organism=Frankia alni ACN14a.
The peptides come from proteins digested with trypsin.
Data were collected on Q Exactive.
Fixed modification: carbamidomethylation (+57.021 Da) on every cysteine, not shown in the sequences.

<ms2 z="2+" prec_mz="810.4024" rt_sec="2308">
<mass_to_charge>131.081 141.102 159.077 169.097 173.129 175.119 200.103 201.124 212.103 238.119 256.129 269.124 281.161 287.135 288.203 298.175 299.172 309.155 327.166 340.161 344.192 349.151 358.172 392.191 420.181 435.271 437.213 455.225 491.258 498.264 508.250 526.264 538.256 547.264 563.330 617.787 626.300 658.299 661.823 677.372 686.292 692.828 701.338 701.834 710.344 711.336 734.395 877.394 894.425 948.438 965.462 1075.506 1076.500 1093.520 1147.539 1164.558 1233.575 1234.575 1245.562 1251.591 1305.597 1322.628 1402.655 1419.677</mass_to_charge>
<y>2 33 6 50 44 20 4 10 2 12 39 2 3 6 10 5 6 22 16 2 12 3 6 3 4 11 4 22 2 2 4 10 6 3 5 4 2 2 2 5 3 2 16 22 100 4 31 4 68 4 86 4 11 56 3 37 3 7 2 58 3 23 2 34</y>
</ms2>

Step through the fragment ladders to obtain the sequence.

The precursor m/z of 810.4024 at charge 2+ translates to a neutral mass of 1618.790 Da.

y series read C-terminus first; origin at water plus a proton (19.018):
y1 175.119: +156.101 = R
y2 288.203: +113.084 = L/I
y3 435.271: +147.068 = F
y4 563.330: +128.059 = Q
y5 677.372: +114.042 = N
y6 734.395: +57.023 = G
y7 894.425: +160.030 = C(+57.02)
y8 965.462: +71.037 = A
y9 1093.520: +128.058 = Q
y10 1164.558: +71.038 = A
y11 1251.591: +87.033 = S
y12 1322.628: +71.037 = A
y13 1419.677: +97.049 = P
From the last y ion up to MH+: 200.12 = a gap, perhaps L/I + S, or T + V

From the N-terminus, the b series, with one proton (1.007) as its origin:
b2 201.124: +200.117 = a gap, perhaps L/I + S, or T + V
b3 298.175: +97.051 = P

These singly charged ions give only part of the sequence: {200.117}PASAQACGNQFLR. Any L could be I.

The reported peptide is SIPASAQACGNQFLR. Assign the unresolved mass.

Gap 200.117 -> SI (200.116)
Peptide mass: 1618.789 Da (calculated).

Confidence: 99%
Matched peaks: 175.119 y1 | 288.203 y2 | 435.271 y3 | 563.330 y4 | 677.372 y5 | 734.395 y6 | 894.425 y7 | 965.462 y8 | 1093.520 y9 | 547.264 y9++ | 1164.558 y10 | 1251.591 y11 | 626.300 y11++ | 1322.628 y12 | 661.823 y12++ | 1419.677 y13 | 710.344 y13++ | 201.124 b2 | 298.175 b3 | 877.394 y7-NH3 | 948.438 y8-NH3 | 1076.500 y9-NH3 | 1147.539 y10-NH3 | 1233.575 y11-H2O | 1234.575 y11-NH3 | 617.787 y11-NH3++ | 1305.597 y12-NH3 | 1402.655 y13-NH3 | 701.338 y13-H2O++ | 701.834 y13-NH3++ | 173.129 a2 | 131.081 int AS-CO | 141.102 int PA-CO | 159.077 int AS | 169.097 int PA | 200.103 int AQ | 238.119 int PAS-H2O | 256.129 int PAS | 269.124 int SAQ-H2O | 287.135 int SAQ | 327.166 int PASA | 358.172 int ASAQ | 455.225 int PASAQ | 526.264 int PASAQA